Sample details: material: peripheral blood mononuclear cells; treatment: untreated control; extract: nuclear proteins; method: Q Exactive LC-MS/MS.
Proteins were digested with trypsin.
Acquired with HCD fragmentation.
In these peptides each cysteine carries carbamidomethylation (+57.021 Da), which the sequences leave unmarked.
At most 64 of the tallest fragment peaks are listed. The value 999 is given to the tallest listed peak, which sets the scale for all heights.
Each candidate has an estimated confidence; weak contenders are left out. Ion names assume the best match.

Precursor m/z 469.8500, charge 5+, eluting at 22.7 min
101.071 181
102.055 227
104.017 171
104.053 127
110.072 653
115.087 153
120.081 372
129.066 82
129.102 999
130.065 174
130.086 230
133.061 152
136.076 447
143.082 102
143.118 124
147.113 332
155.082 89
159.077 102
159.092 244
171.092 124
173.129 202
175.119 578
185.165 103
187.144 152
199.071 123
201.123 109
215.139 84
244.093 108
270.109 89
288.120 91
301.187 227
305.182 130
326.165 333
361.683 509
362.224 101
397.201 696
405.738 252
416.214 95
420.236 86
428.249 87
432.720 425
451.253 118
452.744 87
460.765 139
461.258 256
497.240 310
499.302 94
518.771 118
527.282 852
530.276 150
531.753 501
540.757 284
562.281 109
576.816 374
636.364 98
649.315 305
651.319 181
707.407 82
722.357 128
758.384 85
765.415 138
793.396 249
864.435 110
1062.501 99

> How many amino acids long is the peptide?
Its length is 21 residues.

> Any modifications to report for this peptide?
No.

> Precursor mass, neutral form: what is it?
The value is 2344.214 Da, the product of (m/z − 1.00728) and 5.

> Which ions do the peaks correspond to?
y1 at 175.12 | y6(2+) at 362.22 | y7(2+) at 405.74 | y9(2+) at 527.28 | y10(2+) at 576.82 | b5 at 651.32 | b5(2+) at 326.17 | b6 at 722.36 | b6(2+) at 361.68 | b7 at 793.40 | b7(2+) at 397.20 | b8 at 864.44 | b8(2+) at 432.72 | b9(2+) at 497.24 | b10(2+) at 540.76 | y3-NH3 at 451.25 | y8-H2O(2+) at 460.77 | y8-NH3(2+) at 461.26 | y9-NH3(2+) at 518.77 | b10-H2O at 1062.50 | b10-H2O(2+) at 531.75 | internal AA-CO at 115.09 | internal AA at 143.08 | internal SA at 159.08 | internal SL-CO at 173.13 | internal SL at 201.12 | internal DQ at 244.09 | internal AES-H2O at 270.11 | internal AES at 288.12 | imm. Q at 101.07 | imm. E at 102.06 | imm. H at 110.07

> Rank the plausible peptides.
1) LREHDAAAESLVDQSAALHRR (fairly high)